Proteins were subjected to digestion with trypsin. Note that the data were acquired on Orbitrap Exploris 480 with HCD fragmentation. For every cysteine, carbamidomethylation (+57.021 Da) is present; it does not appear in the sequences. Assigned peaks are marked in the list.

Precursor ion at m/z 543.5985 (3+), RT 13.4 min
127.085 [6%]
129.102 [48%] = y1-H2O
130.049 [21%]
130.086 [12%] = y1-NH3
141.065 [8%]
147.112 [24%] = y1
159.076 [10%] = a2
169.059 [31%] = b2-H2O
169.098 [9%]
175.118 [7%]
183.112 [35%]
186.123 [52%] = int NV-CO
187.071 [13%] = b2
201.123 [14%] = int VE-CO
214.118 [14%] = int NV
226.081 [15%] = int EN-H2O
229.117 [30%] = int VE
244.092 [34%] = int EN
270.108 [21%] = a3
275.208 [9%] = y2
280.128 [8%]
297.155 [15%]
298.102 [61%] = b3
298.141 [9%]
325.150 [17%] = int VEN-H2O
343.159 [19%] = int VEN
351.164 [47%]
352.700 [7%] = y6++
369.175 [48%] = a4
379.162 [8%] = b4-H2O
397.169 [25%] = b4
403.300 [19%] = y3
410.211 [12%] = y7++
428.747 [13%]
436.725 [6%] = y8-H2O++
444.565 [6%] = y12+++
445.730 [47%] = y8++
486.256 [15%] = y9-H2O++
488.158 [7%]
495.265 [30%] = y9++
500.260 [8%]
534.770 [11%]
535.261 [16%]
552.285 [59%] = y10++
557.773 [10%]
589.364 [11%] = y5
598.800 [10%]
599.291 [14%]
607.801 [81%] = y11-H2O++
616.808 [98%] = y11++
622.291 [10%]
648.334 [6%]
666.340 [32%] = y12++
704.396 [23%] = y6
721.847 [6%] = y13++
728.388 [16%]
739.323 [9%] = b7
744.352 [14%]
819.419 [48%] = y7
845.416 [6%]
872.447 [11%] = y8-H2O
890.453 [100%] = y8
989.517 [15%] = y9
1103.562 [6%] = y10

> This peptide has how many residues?
Length: 15 residues.

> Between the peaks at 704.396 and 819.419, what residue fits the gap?
The gap is 115.023, which matches aspartate (D), residue mass 115.027.

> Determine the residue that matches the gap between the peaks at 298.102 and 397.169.
The difference is 99.067, which corresponds to valine (V), residue mass 99.068.

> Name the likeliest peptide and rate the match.
EGE(-18.01)VENVADDADKKK
Reliability: highly likely